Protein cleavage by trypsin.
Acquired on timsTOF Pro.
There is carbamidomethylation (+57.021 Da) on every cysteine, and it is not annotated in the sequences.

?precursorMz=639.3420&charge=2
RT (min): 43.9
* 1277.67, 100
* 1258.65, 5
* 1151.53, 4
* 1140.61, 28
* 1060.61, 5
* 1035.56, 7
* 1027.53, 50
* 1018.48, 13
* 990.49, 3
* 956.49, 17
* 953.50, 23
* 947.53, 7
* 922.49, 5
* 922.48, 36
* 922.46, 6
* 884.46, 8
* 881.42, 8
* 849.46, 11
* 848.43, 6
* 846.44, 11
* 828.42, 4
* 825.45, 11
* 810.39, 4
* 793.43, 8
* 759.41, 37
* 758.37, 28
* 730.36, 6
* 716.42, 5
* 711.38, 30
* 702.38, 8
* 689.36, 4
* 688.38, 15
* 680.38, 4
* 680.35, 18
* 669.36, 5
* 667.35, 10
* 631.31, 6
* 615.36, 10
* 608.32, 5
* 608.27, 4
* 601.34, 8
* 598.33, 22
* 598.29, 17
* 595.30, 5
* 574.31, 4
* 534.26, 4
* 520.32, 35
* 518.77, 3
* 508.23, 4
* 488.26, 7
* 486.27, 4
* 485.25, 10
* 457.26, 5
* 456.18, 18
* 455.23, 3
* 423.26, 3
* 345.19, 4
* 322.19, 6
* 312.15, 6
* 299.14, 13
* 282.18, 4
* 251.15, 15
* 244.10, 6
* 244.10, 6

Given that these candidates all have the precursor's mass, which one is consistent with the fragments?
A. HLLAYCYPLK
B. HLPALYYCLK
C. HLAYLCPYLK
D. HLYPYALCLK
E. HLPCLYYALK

Candidate C: HLAYLCPYLK. Match counts for b and y ions: 8 for A, 4 for B, 13 for C, 4 for D and 5 for E.

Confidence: very strong, 99%
Fragment annotation: 251.15 = b2; 322.19 = b3; 423.26 = y3; 485.25 = b4; 508.23 = internal AYLC; 520.32 = y4; 598.33 = b5; 680.35 = y5; 758.37 = b6; 793.43 = y6; 956.49 = y7; 990.49 = a8; 1018.48 = b8; 1027.53 = y8; 1140.61 = y9; 1277.67 = p